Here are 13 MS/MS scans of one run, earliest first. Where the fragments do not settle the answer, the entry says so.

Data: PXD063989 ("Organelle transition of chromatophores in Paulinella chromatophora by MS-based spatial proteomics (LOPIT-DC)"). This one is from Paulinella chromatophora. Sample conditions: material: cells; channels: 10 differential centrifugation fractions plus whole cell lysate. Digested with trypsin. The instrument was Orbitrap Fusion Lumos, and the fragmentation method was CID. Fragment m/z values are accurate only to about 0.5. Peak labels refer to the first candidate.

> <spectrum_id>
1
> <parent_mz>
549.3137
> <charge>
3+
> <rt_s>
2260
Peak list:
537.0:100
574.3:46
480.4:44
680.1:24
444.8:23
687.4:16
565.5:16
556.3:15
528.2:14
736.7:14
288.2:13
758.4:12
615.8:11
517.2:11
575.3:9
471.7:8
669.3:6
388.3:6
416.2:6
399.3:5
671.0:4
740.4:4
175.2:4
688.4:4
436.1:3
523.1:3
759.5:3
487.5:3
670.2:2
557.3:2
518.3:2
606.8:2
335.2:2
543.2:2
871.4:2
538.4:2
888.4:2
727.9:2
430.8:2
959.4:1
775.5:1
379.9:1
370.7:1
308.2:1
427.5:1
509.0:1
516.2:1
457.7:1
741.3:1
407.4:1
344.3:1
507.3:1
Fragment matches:
| m/z | ion |
|---|---|
| 175.2 | y1 |
| 288.2 | y2 |
| 416.2 | y3 |
| 517.2 | y4 |
| 574.3 | y5 |
| 687.4 | y6 |
| 758.4 | y7 |
| 388.3 | b4^2 |
| 444.8 | b5^2 |
| 480.4 | b6^2 |
| 537.0 | b7^2 |
| 565.5 | b8^2 |
| 615.8 | b9^2 |
| 680.1 | b10^2 |
| 736.7 | b11^2 |
| 740.4 | y7-18 |
| 671.0 | b10-18^2 |
| 471.7 | b6-17^2 or b6-18^2 |
| 528.2 | b7-18^2 or b7-17^2 |
| 556.3 | y5-18 or b8-18^2 |
| 518.3 | y4 isotope |
| 575.3 | y5 isotope |
| 688.4 | y6 isotope |
| 741.3 | y7-18 isotope |
| 759.5 | y7 isotope |
Match: (tmt)-KEQC(cam)LALGTQLR, 65% / K(tmt)EQC(cam)LALGTQLR, 30%

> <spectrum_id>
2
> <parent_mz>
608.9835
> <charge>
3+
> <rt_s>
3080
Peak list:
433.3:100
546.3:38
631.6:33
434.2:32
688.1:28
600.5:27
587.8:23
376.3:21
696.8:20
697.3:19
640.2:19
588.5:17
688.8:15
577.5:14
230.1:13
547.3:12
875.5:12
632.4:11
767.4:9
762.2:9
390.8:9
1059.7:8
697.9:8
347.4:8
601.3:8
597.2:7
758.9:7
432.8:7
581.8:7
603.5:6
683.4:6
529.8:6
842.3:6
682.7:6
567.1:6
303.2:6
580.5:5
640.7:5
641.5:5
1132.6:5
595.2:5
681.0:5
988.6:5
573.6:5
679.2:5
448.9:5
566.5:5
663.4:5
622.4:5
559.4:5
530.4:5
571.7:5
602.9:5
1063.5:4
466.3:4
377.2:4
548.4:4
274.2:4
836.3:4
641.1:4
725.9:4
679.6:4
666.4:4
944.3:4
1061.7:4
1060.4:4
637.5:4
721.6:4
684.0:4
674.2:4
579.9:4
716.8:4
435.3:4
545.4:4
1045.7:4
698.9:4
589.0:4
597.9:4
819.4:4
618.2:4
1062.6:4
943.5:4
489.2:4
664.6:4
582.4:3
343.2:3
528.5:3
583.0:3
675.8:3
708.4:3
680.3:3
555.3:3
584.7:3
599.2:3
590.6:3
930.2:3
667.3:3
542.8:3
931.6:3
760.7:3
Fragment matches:
| m/z | ion |
|---|---|
| 376.3 | y1 |
| 433.3 | y2 |
| 546.3 | y3 |
| 390.8 | y5^2 |
| 762.2 | y11^2 |
| 303.2 | b3 |
| 666.4 | b6 |
| 767.4 | b7 |
| 1132.6 | b10 |
| 640.2 | b11^2 |
| 696.8 | b12^2 |
| 631.6 | b11-18^2 or b11-17^2 |
| 377.2 | y1 isotope |
| 434.2 | y2 isotope |
| 547.3 | y3 isotope |
Match: TNSHLLTYDSM(ox)LGK(tmt), 99%
Theoretical neutral mass: 1823.9290 Da; Precursor mass error: -0.2 ppm; Share of listed intensity explained: 38%; Backbone bonds with an ion: 8 of 13

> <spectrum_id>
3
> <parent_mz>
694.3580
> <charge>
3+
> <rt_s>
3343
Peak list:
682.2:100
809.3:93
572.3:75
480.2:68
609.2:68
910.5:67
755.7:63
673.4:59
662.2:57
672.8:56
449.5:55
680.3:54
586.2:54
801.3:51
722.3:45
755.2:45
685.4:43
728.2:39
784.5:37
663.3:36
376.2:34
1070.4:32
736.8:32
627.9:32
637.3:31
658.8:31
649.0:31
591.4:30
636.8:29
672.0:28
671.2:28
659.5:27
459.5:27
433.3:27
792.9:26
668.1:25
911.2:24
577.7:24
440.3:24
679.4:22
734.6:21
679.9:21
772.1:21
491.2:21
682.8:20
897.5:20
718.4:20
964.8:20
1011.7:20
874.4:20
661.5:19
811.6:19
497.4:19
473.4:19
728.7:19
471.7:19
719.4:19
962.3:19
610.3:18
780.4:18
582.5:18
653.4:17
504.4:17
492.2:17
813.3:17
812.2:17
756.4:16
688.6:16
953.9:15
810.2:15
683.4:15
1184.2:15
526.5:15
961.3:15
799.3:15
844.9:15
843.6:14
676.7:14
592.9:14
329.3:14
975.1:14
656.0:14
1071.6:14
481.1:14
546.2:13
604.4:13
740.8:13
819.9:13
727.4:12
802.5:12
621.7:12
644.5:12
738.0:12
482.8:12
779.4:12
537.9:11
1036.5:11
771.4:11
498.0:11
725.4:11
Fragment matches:
| m/z | ion |
|---|---|
| 480.2 | y4 |
| 609.2 | y5 |
| 722.3 | y6 |
| 809.3 | y7 |
| 910.5 | y8 |
| 1070.4 | y9 |
| 592.9 | y10^2 |
| 755.7 | y13^2 |
| 572.3 | b3 |
| 784.5 | b5 |
| 897.5 | b6 |
| 449.5 | b6^2 |
| 586.2 | b8^2 |
| 637.3 | b9^2 |
| 680.3 | b10^2 |
| 736.8 | b11^2 |
| 801.3 | b12^2 |
| 844.9 | b13^2 |
| 953.9 | b15^2 |
| 688.6 | p-18^3 |
| 481.1 | y4 isotope |
| 610.3 | y5 isotope |
| 810.2 | y7 isotope |
| 1071.6 | y9 isotope |
Match: TK(tmt)LPDLNC(cam)TSIESAM(ox)R, 99%
Theoretical neutral mass: 2080.0496 Da; Precursor mass error: +1.3 ppm; Share of listed intensity explained: 36%; Backbone bonds with an ion: 11 of 15

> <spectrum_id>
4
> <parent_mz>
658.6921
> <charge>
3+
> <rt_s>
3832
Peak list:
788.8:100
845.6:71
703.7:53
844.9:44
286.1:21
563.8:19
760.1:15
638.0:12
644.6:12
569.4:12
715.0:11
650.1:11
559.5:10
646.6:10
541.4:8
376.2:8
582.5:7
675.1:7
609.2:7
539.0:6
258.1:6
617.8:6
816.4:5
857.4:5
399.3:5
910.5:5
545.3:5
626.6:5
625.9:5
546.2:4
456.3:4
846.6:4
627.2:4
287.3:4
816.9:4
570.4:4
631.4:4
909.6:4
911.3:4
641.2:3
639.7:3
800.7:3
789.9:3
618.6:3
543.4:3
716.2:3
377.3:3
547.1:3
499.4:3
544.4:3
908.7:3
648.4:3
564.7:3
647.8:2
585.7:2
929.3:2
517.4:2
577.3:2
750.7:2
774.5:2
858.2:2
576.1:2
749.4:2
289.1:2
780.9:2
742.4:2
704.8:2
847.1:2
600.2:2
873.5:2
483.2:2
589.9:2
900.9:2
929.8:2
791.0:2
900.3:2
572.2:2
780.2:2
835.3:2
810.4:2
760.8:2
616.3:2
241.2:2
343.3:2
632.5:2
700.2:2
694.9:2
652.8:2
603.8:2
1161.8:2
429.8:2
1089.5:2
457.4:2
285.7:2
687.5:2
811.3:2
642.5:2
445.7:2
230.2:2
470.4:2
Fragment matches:
| m/z | ion |
|---|---|
| 582.5 | y8^2 |
| 617.8 | y9^2 |
| 703.7 | y11^2 |
| 760.1 | y12^2 |
| 788.8 | y13^2 |
| 844.9 | y14^2 |
| 563.8 | y14^3 |
| 286.1 | b2 |
| 399.3 | b3 |
| 456.3 | b4 |
| 569.4 | b5 |
| 258.1 | a2 |
| 541.4 | b11-18^2 or a5 |
| 457.4 | b4 isotope |
| 570.4 | b5 isotope |
Match: VWLGLGNASSNDDK(tmt)IR, 99%
Theoretical neutral mass: 1973.0533 Da; Precursor mass error: +0.6 ppm; Share of listed intensity explained: 47%; Backbone bonds with an ion: 6 of 15

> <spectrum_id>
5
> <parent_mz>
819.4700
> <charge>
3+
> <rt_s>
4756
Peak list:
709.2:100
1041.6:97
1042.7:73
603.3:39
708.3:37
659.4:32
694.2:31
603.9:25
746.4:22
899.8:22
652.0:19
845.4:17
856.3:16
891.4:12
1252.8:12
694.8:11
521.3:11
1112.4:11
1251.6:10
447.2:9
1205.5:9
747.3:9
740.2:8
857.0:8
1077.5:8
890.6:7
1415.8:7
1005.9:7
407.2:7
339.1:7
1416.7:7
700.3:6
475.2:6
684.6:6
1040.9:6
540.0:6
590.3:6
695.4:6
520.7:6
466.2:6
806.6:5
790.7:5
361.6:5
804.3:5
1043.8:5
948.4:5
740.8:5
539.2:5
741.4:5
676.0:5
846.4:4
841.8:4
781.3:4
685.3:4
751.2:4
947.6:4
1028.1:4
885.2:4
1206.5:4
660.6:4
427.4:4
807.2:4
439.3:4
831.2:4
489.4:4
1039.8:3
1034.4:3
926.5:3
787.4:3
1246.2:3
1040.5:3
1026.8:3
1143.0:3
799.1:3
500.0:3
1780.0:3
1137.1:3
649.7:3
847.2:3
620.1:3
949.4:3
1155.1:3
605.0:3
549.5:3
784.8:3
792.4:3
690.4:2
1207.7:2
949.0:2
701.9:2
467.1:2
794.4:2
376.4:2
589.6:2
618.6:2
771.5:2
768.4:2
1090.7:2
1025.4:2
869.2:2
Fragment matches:
| m/z | ion |
|---|---|
| 447.2 | y2 |
| 659.4 | y4 |
| 746.4 | y5 |
| 845.4 | y6 |
| 1041.6 | y8 |
| 521.3 | y8^2 |
| 1251.6 | y10 |
| 690.4 | y11^2 |
| 740.2 | b5 |
| 948.4 | b7 |
| 1077.5 | b8 |
| 1205.5 | b9 |
| 603.3 | b9^2 |
| 652.0 | b10^2 |
| 1415.8 | b11 |
| 708.3 | b11^2 |
| 856.3 | b14^2 |
| 926.5 | y7-18 |
| 891.4 | b15-17^2 |
| 660.6 | y4 isotope |
| 747.3 | y5 isotope |
| 846.4 | y6 isotope |
| 1042.7 | y8 isotope |
| 1206.5 | b9 isotope |
| 1416.7 | b11 isotope |
Match: (tmt)-LNPSVHAEQPIPVVSPN(deam)AK(tmt), 98%
Theoretical neutral mass: 2455.3841 Da; Precursor mass error: +1.7 ppm; Share of listed intensity explained: 49%; Backbone bonds with an ion: 10 of 18

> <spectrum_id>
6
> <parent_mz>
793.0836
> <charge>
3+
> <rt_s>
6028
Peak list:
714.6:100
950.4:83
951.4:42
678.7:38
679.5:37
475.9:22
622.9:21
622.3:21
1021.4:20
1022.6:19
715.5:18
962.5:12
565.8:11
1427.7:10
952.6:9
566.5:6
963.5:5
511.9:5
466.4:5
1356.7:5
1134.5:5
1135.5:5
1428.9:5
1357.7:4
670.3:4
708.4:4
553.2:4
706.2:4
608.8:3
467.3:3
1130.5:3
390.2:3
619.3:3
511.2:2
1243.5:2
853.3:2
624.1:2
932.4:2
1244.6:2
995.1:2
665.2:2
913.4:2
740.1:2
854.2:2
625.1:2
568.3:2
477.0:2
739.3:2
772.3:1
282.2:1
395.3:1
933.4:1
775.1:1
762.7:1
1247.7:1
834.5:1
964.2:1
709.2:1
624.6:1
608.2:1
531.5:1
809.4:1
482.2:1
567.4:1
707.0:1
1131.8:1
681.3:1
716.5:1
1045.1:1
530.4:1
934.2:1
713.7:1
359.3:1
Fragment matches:
| m/z | ion |
|---|---|
| 390.2 | y3 |
| 553.2 | y4 |
| 853.3 | y8 |
| 950.4 | y9 |
| 475.9 | y9^2 |
| 1021.4 | y10 |
| 511.2 | y10^2 |
| 1134.5 | y11 |
| 708.4 | y14^2 |
| 619.3 | b3 |
| 706.2 | b4 |
| 962.5 | b6 |
| 1130.5 | b8 |
| 565.8 | b8^2 |
| 1243.5 | b9 |
| 622.3 | b9^2 |
| 1356.7 | b10 |
| 678.7 | b10^2 |
| 1427.7 | b11 |
| 714.6 | b11^2 |
| 932.4 | y9-18 |
| 933.4 | y9-18 isotope |
| 951.4 | y9 isotope |
| 963.5 | b6 isotope |
| 1244.6 | b9 isotope |
| 1357.7 | b10 isotope |
| 1428.9 | b11 isotope |
Match: (tmt)-ELFSQQPALIAPGGN(deam)AYTNR, 90%
Theoretical neutral mass: 2376.2277 Da; Precursor mass error: +0.5 ppm; Share of listed intensity explained: 70%; Backbone bonds with an ion: 10 of 19

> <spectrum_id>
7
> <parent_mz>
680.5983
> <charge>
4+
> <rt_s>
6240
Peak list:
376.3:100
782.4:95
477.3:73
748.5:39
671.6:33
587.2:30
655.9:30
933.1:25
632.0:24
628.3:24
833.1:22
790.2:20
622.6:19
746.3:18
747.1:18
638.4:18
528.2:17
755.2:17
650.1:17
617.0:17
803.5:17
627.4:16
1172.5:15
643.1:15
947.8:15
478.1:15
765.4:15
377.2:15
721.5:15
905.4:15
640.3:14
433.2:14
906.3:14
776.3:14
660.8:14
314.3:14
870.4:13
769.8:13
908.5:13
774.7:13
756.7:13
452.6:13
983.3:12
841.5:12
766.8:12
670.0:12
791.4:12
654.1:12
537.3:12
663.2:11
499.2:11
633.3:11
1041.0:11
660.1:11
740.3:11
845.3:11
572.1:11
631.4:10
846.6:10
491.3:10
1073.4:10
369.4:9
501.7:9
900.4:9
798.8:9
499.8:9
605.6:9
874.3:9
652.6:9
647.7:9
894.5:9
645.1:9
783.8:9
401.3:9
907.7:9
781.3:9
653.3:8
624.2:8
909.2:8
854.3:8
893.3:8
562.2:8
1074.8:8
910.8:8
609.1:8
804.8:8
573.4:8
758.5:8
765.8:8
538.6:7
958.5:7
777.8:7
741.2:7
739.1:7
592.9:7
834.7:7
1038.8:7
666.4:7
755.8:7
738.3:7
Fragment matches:
| m/z | ion |
|---|---|
| 376.3 | y1 |
| 477.3 | y2 |
| 640.3 | y3 |
| 755.2 | y4 |
| 739.1 | y10^2 |
| 528.2 | b3 |
| 905.4 | b6 |
| 1073.4 | b8 |
| 746.3 | b12^2 |
| 854.3 | b14^2 |
| 738.3 | y4-17 |
| 790.2 | b5 or b13^2 |
| 1172.5 | b9 or b19^2 |
| 377.2 | y1 isotope |
Match: (tmt)-GQLVYDPAVAM(ox)TSEWADYTK(tmt), 98%
Theoretical neutral mass: 2718.3617 Da; Precursor mass error: +0.9 ppm; Share of listed intensity explained: 22%; Backbone bonds with an ion: 10 of 19

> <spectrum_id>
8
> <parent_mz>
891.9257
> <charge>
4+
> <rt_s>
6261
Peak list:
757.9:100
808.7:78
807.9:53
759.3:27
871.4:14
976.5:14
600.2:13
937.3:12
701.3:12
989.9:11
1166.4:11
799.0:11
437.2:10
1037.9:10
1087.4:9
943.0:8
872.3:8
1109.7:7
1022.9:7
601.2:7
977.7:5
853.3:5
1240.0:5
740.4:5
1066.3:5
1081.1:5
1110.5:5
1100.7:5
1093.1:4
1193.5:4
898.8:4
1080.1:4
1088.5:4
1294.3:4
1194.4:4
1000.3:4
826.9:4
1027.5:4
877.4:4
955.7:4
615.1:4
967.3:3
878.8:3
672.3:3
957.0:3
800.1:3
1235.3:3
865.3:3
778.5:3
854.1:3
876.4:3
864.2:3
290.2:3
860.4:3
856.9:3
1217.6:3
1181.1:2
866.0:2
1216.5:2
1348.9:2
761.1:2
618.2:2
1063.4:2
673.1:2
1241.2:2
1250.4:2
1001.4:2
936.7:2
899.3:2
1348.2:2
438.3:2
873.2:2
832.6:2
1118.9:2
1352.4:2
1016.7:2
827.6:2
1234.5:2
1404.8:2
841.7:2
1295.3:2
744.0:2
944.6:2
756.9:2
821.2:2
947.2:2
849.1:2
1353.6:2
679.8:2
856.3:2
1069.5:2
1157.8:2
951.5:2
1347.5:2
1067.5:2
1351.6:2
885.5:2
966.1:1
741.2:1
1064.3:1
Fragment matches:
| m/z | ion |
|---|---|
| 290.2 | y2 |
| 437.2 | y3 |
| 600.2 | y4 |
| 701.3 | y5 |
| 871.4 | y7 |
| 1000.3 | y8 |
| 1087.4 | y9 |
| 898.8 | y15^2 |
| 807.9 | b14^2 |
| 1109.7 | b20^2 |
| 1166.4 | b21^2 |
| 740.4 | y6-18 |
| 853.3 | y7-18 |
| 1216.5 | y10-18 |
| 799.0 | b14-18^2 |
| 757.9 | b13^2 or y6 |
| 438.3 | y3 isotope |
| 601.2 | y4 isotope |
| 741.2 | y6-18 isotope |
| 872.3 | y7 isotope |
| 1001.4 | y8 isotope |
| 1088.5 | y9 isotope |
Match: (tmt)-ASAISIANDRN(deam)GITPGDC(cam)SSLM(ox)SEIGTYFDR, 80% / (tmt)-ASAISIAN(deam)DRNGITPGDC(cam)SSLM(ox)SEIGTYFDR, 10%

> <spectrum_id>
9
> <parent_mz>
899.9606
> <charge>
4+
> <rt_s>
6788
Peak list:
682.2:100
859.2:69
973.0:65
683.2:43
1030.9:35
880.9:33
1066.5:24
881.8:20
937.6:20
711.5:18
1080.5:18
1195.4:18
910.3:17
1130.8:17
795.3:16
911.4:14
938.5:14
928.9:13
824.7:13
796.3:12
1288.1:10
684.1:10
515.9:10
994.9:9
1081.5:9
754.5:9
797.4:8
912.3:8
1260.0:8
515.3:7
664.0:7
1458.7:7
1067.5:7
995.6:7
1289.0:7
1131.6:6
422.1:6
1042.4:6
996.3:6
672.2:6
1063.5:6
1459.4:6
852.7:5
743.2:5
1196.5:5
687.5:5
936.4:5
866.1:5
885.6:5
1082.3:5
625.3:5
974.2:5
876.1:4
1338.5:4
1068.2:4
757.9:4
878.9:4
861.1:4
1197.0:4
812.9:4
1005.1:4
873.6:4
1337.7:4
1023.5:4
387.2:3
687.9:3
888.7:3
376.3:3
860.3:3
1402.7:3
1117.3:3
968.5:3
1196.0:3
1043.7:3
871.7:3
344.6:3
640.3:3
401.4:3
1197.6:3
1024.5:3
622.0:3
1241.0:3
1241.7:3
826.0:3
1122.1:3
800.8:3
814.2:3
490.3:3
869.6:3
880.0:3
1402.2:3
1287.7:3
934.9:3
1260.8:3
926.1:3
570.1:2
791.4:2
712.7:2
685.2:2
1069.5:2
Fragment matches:
| m/z | ion |
|---|---|
| 422.1 | y3 |
| 682.2 | y5 |
| 795.3 | y6 |
| 910.3 | y7 |
| 1023.5 | y8 |
| 1080.5 | y9 |
| 1337.7 | y11 |
| 1241.7 | b7 |
| 824.7 | b10^2 |
| 880.9 | b11^2 |
| 937.6 | b12^2 |
| 994.9 | b13^2 |
| 1030.9 | b14^2 |
| 1066.5 | b15^2 |
| 1130.8 | b16^2 |
| 1195.4 | b17^2 |
| 1288.1 | b19^2 |
| 683.2 | y5 isotope |
| 1024.5 | y8 isotope |
| 1081.5 | y9 isotope |
Match: (tmt)-K(tmt)TIEVPDDQYILDAAEEQGIDLPYSC(cam)R, 99%
Theoretical neutral mass: 3595.8122 Da; Precursor mass error: +0.3 ppm; Share of listed intensity explained: 43%; Backbone bonds with an ion: 15 of 26

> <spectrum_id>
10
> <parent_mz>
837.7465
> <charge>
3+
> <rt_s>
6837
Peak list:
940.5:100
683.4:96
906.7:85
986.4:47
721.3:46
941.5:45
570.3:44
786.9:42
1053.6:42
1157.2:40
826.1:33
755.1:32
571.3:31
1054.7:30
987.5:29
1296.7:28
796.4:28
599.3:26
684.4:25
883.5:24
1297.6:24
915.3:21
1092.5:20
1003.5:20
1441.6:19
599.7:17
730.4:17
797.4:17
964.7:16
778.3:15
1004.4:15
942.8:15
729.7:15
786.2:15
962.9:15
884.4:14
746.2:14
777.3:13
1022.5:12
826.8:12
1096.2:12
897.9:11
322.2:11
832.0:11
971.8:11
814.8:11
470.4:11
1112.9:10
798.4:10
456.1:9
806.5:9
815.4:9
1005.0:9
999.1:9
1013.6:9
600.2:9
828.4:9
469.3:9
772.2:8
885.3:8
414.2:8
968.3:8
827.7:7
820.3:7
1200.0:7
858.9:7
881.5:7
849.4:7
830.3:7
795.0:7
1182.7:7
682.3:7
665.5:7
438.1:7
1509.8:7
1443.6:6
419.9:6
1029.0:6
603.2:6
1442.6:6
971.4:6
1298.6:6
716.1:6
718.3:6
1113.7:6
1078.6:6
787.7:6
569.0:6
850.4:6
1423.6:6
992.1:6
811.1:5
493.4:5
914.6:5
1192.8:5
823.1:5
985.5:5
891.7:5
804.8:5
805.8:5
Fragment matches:
| m/z | ion |
|---|---|
| 322.2 | y2 |
| 469.3 | y3 |
| 570.3 | y4 |
| 683.4 | y5 |
| 796.4 | y6 |
| 883.5 | y7 |
| 940.5 | y8 |
| 1053.6 | y9 |
| 1182.7 | y10 |
| 1296.7 | y12 |
| 755.1 | y14^2 |
| 906.7 | y16^2 |
| 1092.5 | y19^2 |
| 1003.5 | b8 |
| 729.7 | b13^2 |
| 814.8 | b15^2 |
| 915.3 | b17^2 |
| 971.8 | b18^2 |
| 682.3 | b6-18 |
| 985.5 | b8-18 |
| 986.4 | b8-17 |
| 1441.6 | b13-17 |
| 777.3 | b14-18^2 |
| 849.4 | b16-18^2 |
| 721.3 | b13-18^2 or b13-17^2 |
| 828.4 | y15^2 or a7 |
| 962.9 | b18-17^2 or b18-18^2 |
| 832.0 | p-18^3 |
| 684.4 | y5 isotope |
| 797.4 | y6 isotope |
| 884.4 | y7 isotope |
| 941.5 | y8 isotope |
| 987.5 | b8-17 isotope |
| 1004.4 | b8 isotope |
| 1054.7 | y9 isotope |
| 1297.6 | y12 isotope |
| 1442.6 | b13-17 isotope |
Match: QAEQQDRFPDGGELGSLITFFR, 99%
Theoretical neutral mass: 2510.2190 Da; Precursor mass error: -0.5 ppm; Share of listed intensity explained: 60%; Backbone bonds with an ion: 13 of 21

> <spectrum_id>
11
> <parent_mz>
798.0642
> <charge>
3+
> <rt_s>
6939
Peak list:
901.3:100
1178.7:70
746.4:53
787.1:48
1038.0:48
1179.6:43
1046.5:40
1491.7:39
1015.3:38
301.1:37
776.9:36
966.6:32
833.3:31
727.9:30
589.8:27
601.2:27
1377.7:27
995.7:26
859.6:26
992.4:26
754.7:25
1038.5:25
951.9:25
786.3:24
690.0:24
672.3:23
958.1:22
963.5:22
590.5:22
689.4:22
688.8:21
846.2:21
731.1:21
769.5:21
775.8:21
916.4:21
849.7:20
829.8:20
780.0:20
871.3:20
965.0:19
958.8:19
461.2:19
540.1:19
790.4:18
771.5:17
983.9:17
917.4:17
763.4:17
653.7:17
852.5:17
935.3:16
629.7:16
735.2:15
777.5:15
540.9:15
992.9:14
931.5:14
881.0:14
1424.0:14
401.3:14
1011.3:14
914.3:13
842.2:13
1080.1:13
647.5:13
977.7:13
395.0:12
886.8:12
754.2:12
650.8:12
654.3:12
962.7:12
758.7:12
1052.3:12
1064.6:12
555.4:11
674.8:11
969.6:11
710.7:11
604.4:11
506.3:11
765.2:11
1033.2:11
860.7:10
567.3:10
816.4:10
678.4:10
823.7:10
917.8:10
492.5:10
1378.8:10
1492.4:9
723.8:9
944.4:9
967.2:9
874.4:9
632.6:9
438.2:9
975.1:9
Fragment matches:
| m/z | ion |
|---|---|
| 301.1 | y3 |
| 461.2 | y4 |
| 901.3 | y8 |
| 1015.3 | y9 |
| 916.4 | b6 |
| 1178.7 | b8 |
| 1377.7 | b10 |
| 1491.7 | b11 |
| 746.4 | b11^2 |
| 852.5 | b13^2 |
| 966.6 | b15^2 |
| 1046.5 | b16^2 |
| 689.4 | b10^2 or y6 |
| 1179.6 | b8 isotope |
| 1378.8 | b10 isotope |
Match: (tmt)-VLQAFQYVQANPDEVC(cam)PAN, 90%
Theoretical neutral mass: 2391.1732 Da; Precursor mass error: -1.0 ppm; Share of listed intensity explained: 28%; Backbone bonds with an ion: 7 of 18

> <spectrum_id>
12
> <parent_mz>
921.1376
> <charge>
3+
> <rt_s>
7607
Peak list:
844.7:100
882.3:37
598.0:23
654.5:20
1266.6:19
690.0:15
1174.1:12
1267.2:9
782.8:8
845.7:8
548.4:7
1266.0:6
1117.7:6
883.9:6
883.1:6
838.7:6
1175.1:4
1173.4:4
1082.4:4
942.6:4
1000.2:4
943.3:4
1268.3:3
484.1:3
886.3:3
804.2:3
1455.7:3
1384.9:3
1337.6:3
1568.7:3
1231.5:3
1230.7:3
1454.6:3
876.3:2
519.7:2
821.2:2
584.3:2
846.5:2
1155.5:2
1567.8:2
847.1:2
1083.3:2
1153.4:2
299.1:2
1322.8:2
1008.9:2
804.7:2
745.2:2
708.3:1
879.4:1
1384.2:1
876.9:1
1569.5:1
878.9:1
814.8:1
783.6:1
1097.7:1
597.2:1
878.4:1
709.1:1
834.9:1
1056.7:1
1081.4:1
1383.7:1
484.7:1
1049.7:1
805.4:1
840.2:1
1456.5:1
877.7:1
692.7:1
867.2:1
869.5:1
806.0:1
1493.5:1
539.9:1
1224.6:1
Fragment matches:
| m/z | ion |
|---|---|
| 1454.6 | y13 |
| 1231.5 | y24^2 |
| 519.7 | b9^2 |
| 548.4 | b10^2 |
| 598.0 | b11^2 |
| 654.5 | b12^2 |
| 690.0 | b13^2 |
| 942.6 | b17^2 |
| 1000.2 | b18^2 |
| 1230.7 | b22^2 |
| 1266.6 | b23^2 |
| 844.7 | b23^3 |
| 882.3 | b24^3 |
Match: (tmt)-ANHGVSGDAGVIAN(deam)NYIDYAINALV, 50% / (tmt)-ANHGVSGDAGVIANN(deam)YIDYAINALV, 45%

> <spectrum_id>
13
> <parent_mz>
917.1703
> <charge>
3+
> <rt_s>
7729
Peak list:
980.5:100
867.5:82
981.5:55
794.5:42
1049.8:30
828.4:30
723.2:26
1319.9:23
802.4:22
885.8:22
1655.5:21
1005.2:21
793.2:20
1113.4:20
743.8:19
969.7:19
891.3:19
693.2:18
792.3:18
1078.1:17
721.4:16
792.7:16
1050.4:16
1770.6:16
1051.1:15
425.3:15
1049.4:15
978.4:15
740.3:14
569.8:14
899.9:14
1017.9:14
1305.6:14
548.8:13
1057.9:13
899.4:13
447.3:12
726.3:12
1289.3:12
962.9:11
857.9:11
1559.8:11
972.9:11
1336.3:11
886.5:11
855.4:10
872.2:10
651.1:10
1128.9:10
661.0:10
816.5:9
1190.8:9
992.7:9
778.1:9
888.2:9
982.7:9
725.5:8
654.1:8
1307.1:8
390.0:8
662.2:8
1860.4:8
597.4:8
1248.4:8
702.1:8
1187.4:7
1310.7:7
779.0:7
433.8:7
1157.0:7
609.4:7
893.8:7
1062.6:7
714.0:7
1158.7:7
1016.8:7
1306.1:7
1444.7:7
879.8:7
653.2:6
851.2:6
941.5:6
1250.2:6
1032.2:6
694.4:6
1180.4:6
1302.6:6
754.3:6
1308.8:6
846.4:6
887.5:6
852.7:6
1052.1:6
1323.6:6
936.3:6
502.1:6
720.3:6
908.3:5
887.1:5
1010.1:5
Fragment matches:
| m/z | ion |
|---|---|
| 891.3 | y7 |
| 978.4 | y8 |
| 1444.7 | y13 |
| 723.2 | y13^2 |
| 1559.8 | y14 |
| 885.8 | y16^2 |
| 1113.4 | y20^2 |
| 867.5 | b6 |
| 980.5 | b7 |
| 1190.8 | b9 |
| 702.1 | b11^2 |
| 851.2 | b14^2 |
| 886.5 | b15^2 |
| 714.0 | y13-18^2 |
| 693.2 | b11-18^2 |
| 969.7 | b17-18^2 |
| 794.5 | y6 or b13^2 |
| 1049.4 | y9 or y19^2 |
| 981.5 | b7 isotope |
Match: (tmt)-PVVQTLLPLDPQGIASPDDEIFR, 99%
Theoretical neutral mass: 2748.4901 Da; Precursor mass error: -0.4 ppm; Share of listed intensity explained: 36%; Backbone bonds with an ion: 9 of 22